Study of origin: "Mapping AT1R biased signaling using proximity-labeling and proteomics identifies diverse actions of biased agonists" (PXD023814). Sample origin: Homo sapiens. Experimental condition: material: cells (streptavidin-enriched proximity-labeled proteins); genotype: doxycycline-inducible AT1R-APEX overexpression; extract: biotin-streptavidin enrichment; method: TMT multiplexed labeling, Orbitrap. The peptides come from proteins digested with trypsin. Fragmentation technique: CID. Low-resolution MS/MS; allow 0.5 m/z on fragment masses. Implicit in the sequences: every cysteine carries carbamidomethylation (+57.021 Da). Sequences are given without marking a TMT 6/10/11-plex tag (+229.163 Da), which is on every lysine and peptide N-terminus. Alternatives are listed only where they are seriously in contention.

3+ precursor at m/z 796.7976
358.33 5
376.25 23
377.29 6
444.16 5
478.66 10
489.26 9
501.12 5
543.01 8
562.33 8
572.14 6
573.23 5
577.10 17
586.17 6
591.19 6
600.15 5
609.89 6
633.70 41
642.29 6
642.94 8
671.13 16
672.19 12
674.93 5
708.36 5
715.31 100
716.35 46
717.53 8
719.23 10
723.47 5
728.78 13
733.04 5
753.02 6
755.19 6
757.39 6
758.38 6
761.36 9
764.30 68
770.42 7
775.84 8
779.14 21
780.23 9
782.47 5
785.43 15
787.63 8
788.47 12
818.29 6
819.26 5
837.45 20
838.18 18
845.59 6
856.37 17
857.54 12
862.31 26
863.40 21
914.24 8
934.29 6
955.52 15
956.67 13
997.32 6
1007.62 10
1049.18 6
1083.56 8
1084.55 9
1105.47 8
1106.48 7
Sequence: TLVDVVVQSLGDAFPELK
Chance of being right: 0.99
PTMs: only the fixed ones; Elemental formula: C104[13C]8H184N22[15N]2O32; Calculated mass: 2387.3718 Da; Explained intensity: 48%; Backbone bonds with an ion: 13 of 17; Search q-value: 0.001; Protein match: Alanine--tRNA ligase, cytoplasmic (AARS1, P49588); Measured neutral mass: 2387.371 Da; Cleavage: one end was not made by the enzyme; Order not shown by the fragments: T1-L2, V3-V5, P15-E16
Marked peaks: y4 at 715.31, b13 2+ at 764.30, y4 iso1 at 716.35, y5 at 862.31, y1 at 376.25, b14 2+ at 837.45, b6 at 856.37, b11 2+ at 671.13, b7 at 955.52, b12 2+ at 728.78, y2 at 489.26, y8 at 1105.47, b8 at 1083.56, b5 at 757.39, b10 2+ at 642.29, y1 iso1 at 377.29, y9 2+ at 609.89, b2 at 444.16